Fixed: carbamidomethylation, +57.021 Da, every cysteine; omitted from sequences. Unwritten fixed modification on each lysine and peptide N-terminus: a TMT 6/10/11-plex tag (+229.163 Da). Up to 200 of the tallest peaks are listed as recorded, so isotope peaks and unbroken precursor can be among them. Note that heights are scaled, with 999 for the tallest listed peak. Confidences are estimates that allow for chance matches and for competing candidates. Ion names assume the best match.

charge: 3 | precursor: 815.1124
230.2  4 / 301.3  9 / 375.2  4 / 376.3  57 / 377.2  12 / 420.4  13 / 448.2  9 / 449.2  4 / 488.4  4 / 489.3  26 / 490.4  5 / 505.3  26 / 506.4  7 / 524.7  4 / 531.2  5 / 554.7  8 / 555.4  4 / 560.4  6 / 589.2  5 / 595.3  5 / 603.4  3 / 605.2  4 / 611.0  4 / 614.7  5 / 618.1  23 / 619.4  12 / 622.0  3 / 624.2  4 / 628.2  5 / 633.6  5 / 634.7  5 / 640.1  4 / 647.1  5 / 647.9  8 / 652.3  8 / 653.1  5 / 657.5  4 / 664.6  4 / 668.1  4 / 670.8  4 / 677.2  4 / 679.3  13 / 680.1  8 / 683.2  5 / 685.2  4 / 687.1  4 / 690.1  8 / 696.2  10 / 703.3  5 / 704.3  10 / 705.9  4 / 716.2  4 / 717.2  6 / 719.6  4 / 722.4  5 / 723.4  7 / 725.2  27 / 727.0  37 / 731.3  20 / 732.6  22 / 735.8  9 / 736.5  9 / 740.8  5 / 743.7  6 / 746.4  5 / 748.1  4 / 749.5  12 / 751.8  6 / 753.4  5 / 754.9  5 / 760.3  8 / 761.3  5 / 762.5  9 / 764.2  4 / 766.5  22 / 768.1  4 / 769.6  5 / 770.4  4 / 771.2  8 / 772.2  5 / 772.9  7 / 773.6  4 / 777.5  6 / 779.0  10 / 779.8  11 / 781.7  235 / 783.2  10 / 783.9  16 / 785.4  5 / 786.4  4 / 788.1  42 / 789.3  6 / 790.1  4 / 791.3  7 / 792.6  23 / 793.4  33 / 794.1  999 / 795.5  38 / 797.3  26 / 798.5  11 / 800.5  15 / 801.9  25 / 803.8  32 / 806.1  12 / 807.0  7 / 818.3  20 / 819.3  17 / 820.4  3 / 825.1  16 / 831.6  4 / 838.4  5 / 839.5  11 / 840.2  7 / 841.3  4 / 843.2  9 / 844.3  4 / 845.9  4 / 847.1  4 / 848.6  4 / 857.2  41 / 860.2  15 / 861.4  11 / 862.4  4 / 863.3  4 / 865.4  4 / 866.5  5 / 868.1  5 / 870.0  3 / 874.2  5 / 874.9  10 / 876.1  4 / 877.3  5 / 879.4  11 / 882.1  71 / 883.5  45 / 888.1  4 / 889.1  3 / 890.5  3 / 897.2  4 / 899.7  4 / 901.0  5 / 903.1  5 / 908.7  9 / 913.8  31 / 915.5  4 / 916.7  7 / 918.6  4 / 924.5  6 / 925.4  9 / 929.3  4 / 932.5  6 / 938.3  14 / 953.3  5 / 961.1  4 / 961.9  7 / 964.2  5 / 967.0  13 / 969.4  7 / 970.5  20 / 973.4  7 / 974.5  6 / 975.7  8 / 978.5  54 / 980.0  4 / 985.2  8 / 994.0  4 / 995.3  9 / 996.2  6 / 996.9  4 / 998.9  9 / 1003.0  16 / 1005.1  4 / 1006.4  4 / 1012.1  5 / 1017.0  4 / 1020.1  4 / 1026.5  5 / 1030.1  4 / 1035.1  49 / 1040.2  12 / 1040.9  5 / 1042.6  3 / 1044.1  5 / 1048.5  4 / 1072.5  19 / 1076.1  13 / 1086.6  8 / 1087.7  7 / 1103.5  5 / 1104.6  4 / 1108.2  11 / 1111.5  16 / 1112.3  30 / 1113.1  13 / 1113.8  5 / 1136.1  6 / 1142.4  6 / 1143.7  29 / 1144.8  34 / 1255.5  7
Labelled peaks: y2 +EK = 505.3, y3 +L = 618.1, y4 +L = 731.3, y11^2 or b12^2 = 781.7, y2+i = 506.4
Candidate sequences:
#1 AFM(ox)TADLPNELIELLEK with a sodium ion in place of a proton (+21.982 Da); the site is not settled, 0.90

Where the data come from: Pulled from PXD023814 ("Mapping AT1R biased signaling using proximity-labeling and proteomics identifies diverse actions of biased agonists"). The sample is from Homo sapiens. The sample: material: cells (streptavidin-enriched proximity-labeled proteins); genotype: doxycycline-inducible AT1R-APEX overexpression; extract: biotin-streptavidin enrichment; method: TMT multiplexed labeling, Orbitrap. Protein cleavage by trypsin. How were the ions fragmented? By CID. The fragment scans are low resolution (about ±0.5 m/z).